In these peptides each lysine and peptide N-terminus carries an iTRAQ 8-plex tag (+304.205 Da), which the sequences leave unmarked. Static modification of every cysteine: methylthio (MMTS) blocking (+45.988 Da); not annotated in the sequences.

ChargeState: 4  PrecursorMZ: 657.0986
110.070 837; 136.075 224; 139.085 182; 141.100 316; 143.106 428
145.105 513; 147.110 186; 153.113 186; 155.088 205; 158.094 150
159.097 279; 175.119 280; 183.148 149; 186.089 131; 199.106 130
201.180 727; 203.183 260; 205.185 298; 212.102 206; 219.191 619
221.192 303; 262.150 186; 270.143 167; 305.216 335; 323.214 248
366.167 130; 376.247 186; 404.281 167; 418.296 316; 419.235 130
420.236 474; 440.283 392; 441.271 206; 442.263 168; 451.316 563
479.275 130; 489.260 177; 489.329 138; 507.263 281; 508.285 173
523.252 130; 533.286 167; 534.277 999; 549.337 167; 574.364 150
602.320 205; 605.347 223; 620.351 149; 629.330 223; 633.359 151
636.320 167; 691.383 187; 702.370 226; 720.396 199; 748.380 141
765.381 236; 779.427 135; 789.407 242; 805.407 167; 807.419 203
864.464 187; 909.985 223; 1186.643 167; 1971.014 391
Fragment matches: [(175.119, "y1"), (765.381, "y7"), (864.464, "y8"), (909.985, "y18(2+)"), (420.236, "b1"), (534.277, "b2"), (633.359, "b3"), (720.396, "b4"), (807.419, "b5"), (158.094, "y1-17"), (702.370, "b4-18"), (789.407, "b5-18"), (605.347, "a3"), (186.089, "internal GGA"), (212.102, "internal PGG"), (110.070, "imm(H)"), (305.216, "cleaved tag")]
Top hit: DNVSSPGGATIHALHVLESGGFR
Est. probability: 90%
Modified residues: only the fixed ones | Mass error: +1.5 ppm | Explained intensity: 32% | Source protein: Pyrroline-5-carboxylate reductase 1, mitochondrial (PYCR1, P32322) | Residues: 229-251 | Taxon: Homo sapiens

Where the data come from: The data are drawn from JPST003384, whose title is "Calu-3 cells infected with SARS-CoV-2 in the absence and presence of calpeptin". In terms of species, the sample is from Homo sapiens. Recorded for this sample: strain: Calu-3; material: cells. Protease: trypsin. Mass spectrometer: TripleTOF 5600.